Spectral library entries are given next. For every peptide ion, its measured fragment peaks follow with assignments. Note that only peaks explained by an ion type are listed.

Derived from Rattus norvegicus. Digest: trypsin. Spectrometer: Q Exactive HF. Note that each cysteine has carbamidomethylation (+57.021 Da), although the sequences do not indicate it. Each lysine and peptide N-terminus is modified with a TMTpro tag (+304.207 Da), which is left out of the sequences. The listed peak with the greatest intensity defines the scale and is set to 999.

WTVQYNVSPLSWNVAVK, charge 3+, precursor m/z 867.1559
136.076[338] imm(Y)
159.092[149] imm(W)
183.149[119] int(PL-CO)
211.144[98] int(PL)
274.119[67] int(SW)
278.113[104] int(YN)
280.166[137] int(SPL-H2O)
298.176[165] int(SPL)
305.214[80] cleaved tag
388.162[68] int(SWN)
451.320[699] y1
491.294[157] b1
550.388[492] y2
592.341[242] b2
598.297[66] int(PLSWN)
621.425[999] y3
691.410[491] b3
697.367[108] int(PLSWNV)
720.494[287] y4
819.468[850] b4
834.537[283] y5
982.531[405] b5
1020.616[121] y6
1096.574[539] b6
1107.648[111] y7
1167.648[65] a7
1195.643[592] b7
1282.675[568] b8
1317.786[155] y9
Confidence: near certain, 99%

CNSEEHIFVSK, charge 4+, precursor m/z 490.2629
110.071[628] imm(H)
120.081[474] imm(F)
305.214[208] cleaved tag
451.320[389] y1
522.230[75] b6-H2O^2+
538.352[633] y2
637.421[116] y3
784.489[80] y4
795.364[42] b4
896.410[50] a5
907.378[78] b5-NH3
924.404[268] b5
1033.469[641] a6
1044.437[213] b6-NH3
1061.463[999] b6
1146.552[180] a7
1157.521[49] b7-NH3
1174.548[205] b7
1293.621[61] a8
1321.616[74] b8
Confidence: near certain, 99%

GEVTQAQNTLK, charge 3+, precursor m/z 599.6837
200.103[105] int(QA)
212.103[94] int(TQ-H2O)
216.098[81] int(NT)
230.113[120] int(TQ)
305.214[98] cleaved tag
451.320[999] y1
491.278[647] b2
562.352[121] a3
564.404[591] y2
590.347[892] b3
663.399[51] a4
665.452[270] y3
673.384[705] b4-H2O
691.394[649] b4
761.484[90] y4-H2O
762.468[155] y4-NH3
779.495[276] y4
791.459[85] a5
801.443[227] b5-H2O
819.453[507] b5
890.485[380] b6
1018.550[106] b7
Confidence: near certain, 99%

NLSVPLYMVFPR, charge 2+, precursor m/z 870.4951
120.081[65] imm(F)
136.076[90] imm(Y)
175.119[36] y1
255.145[78] y2-NH3
272.172[60] y2
305.214[53] cleaved tag
374.207[56] int(PLY)
402.213[43] y3-NH3
419.257[112] b1
505.248[39] int(PLYM)
532.342[61] b2
604.317[53] int(PLYMV)
619.374[160] b3
690.447[43] a4
700.431[50] b4-H2O
718.442[241] b4
751.385[53] int(PLYMVF)
928.578[85] b6
1022.549[352] y8
1091.643[48] b7
1121.618[82] y9
1208.650[159] y10
1222.683[39] b8
1739.980[999] precursor
Confidence: near certain, 99%